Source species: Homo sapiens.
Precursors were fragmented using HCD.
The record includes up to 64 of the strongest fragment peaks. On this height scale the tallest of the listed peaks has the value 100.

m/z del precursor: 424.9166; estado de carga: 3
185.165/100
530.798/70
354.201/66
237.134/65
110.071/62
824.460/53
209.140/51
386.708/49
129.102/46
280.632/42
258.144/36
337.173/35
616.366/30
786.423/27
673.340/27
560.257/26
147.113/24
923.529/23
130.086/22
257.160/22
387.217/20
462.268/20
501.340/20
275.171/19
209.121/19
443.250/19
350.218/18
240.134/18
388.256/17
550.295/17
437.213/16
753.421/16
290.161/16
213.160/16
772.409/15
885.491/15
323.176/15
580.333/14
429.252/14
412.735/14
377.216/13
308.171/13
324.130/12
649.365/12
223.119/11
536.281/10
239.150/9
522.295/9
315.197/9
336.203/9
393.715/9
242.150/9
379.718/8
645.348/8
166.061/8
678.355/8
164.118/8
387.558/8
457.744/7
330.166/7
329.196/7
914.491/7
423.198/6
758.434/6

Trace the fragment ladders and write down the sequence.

The precursor ion at m/z 424.9166 carries charge 3+, so its neutral mass is 1271.728 Da.

y ions: C-terminus first, starting mass water plus a proton (19.018):
y1 147.113: +128.095 = K
y2 275.171: +128.058 = Q
y3 388.256: +113.085 = L/I
y4 501.340: +113.084 = L/I
y5 616.366: +115.026 = D
y6 753.421: +137.055 = H
y7 824.460: +71.039 = A
y8 923.529: +99.069 = V
Interval from the last y ion to the full peptide (MH+): 349.21 = a gap of unknown composition

In the b series, reading runs from the N-terminus and begins at a proton (1.007):
b2 213.160: +212.153 = possibly L/I + V (order not shown)
b3 350.218: +137.058 = H
b ion 772.409: +422.191 = a gap of unknown composition
b ion 885.491: +113.082 = L/I
(MH+ - H2O) less the final b ion: 369.23 = a gap of unknown composition

Partial sequence: [212.153 Da]HVAHDLLQK. Read L as L or I.

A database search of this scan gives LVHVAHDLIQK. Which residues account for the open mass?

LV accounts for the 212.153 gap (calc. 212.152).
Peptide mass: 1271.735 Da (calculated).

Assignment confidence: 0.99
Peak identities:
- H immonium, 110.07
- y1-H2O, 129.10
- y1-NH3, 130.09
- y1, 147.11
- a2, 185.17
- int(VH-CO), 209.14
- b2, 213.16
- int(VH), 237.13
- int(IQ), 242.15
- y2-H2O, 257.16
- y2-NH3, 258.14
- y2, 275.17
- int(HVA), 308.17
- int(AHD), 324.13
- b6++, 329.20
- int(VHV), 336.20
- b3, 350.22
- y9+++, 354.20
- y6++, 377.22
- b7++, 386.71
- y3, 388.26
- y7++, 412.74
- int(VAHD), 423.20
- int(AHDL), 437.21
- b8++, 443.25
- y8++, 462.27
- y4, 501.34
- y9++, 530.80
- y10++, 580.33
- y5, 616.37
- y6, 753.42
- b7, 772.41
- y7, 824.46
- b8, 885.49
- y8, 923.53